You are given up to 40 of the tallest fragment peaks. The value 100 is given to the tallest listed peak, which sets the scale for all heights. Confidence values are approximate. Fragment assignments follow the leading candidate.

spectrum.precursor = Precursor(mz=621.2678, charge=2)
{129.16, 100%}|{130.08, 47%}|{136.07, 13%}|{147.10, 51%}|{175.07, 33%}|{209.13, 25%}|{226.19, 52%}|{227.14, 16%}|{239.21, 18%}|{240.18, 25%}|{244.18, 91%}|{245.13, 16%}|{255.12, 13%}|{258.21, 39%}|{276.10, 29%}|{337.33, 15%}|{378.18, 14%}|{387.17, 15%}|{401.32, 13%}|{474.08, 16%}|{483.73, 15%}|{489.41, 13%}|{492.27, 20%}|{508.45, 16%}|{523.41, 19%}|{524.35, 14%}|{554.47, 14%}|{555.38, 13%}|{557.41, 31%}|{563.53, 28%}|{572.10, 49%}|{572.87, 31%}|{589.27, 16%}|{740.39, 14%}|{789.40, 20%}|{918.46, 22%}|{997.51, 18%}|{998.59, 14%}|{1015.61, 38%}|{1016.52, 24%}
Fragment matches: y1-H2O at 129.16; y1 at 147.10; b2-NH3 at 209.13; b2 at 226.19; y2 at 276.10; y3-H2O at 387.17; b8(2+) at 483.73; y9-H3PO4(2+) or y8(2+) at 508.45; y9(2+) at 557.41; y5-H3PO4 at 589.27; y7-H3PO4 at 789.40; y8-H3PO4 at 918.46; b9-H3PO4 at 997.51; b9-H3PO4 isotope at 998.59
Candidates:
* KPESIDS(ph)EEK, 0.85
* KPES(ph)IDSEEK, 0.15
The fragments leave the site open.
Chemical formula: C48H81N12O24P; Monoisotopic mass: 1240.5224 Da; Explained intensity: 40%; Cleavages seen: 4 of 9; From protein: E3 ubiquitin-protein ligase HERC2 (Herc2, Q4U2R1); Position in protein: 1563-1572; Protein's organism: Mus musculus

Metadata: The sample originates from Mus musculus. Spectra were acquired on Orbitrap Fusion Lumos. Fragment masses are of low resolution, good to about 0.5 m/z.